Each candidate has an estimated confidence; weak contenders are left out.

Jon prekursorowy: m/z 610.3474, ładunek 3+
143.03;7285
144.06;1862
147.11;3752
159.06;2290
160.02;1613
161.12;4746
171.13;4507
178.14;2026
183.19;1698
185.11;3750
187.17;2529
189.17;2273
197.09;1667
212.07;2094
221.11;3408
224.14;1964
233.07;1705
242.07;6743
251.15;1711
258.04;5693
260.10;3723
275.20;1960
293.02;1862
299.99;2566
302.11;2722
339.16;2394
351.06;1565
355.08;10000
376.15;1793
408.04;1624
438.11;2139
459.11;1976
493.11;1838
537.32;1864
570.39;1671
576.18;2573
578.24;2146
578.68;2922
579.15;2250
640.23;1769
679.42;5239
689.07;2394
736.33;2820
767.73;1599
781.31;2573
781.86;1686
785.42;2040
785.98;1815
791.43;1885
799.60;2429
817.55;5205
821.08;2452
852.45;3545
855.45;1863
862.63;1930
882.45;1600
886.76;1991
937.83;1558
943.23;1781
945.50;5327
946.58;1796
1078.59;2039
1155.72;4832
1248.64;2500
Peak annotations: 147.11 -> y1; 817.55 -> y7; 945.50 -> y8; 1155.72 -> y10; 578.68 -> y10++; 679.42 -> y12++; 785.42 -> y14++; 821.08 -> y15++; 189.17 -> b2; 260.10 -> b3; 242.07 -> b3-H2O; 161.12 -> a2; 946.58 -> y8 isotope
Best match: TSAVLSDPLKVELTVEK
Match probability: 99%
Modifications: none
Chemical formula: C81H141N19O28
Calculated monoisotopic mass: 1828.0193 Da
Precursor mass error: +0.6 ppm
Share of listed intensity explained: 29%
Residues whose order the peaks leave open: T1-S2, V4-L5, S6-D7, P8-L9, V11-E16

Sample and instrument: Digestion enzyme: trypsin. Method used for fragmentation: HCD. Fragments were measured at unit resolution, so match them within 0.5 m/z.